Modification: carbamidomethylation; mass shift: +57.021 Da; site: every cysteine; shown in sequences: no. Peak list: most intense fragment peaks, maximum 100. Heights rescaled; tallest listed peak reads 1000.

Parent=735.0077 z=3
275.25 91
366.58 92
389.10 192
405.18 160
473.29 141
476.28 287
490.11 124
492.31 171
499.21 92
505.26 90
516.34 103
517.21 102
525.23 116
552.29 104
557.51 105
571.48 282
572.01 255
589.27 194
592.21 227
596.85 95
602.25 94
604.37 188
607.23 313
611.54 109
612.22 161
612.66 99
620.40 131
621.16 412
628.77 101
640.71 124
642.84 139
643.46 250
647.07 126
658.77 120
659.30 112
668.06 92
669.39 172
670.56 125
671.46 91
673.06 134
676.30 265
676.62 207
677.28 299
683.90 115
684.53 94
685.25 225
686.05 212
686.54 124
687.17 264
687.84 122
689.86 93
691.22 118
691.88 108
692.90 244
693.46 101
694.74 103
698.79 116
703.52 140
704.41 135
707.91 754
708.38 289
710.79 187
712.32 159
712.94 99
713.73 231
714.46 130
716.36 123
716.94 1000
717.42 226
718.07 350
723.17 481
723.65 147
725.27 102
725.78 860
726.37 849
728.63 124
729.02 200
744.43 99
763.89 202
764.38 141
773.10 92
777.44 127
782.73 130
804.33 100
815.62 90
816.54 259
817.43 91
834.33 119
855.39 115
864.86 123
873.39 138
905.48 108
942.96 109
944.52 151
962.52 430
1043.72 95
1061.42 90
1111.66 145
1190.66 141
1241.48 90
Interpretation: SCELQHNCIVGAGTSIGNASK (prob. 99%)
Modified residues: only the fixed ones
Mass error: -6.6 ppm
Matched intensity: 15%
Bond coverage: 9 of 20
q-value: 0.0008
Protein: Translation initiation factor eIF2B subunit epsilon (AB1Y20_011217, A0AB34IPG7)
Location: 329-349
Species: Prymnesium parvum
Precursor neutral mass: 2202.001 Da
Peak annotations: 476.28 y5 | 490.11 b4 | 572.01 b9^2+ or y17^3+ | 589.27 y6 | 621.16 b10^2+ | 668.06 y14^2+ | 676.30 y7 | 685.25 b12^2+ | 764.38 b14^2+ | 777.44 y8 | 834.33 y9 | 905.48 y10 | 962.52 y11 | 1241.48 b10

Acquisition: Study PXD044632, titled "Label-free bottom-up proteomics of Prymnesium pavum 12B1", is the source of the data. organism=Prymnesium parvum. The sample: strain: 12B1; material: lyophilized cell pellet; extract: tryptic peptides (urea/SDS lysate). Protease used: trypsin. Recorded with CID fragmentation (instrument: Orbitrap Fusion). Fragment tolerance: 0.5 m/z.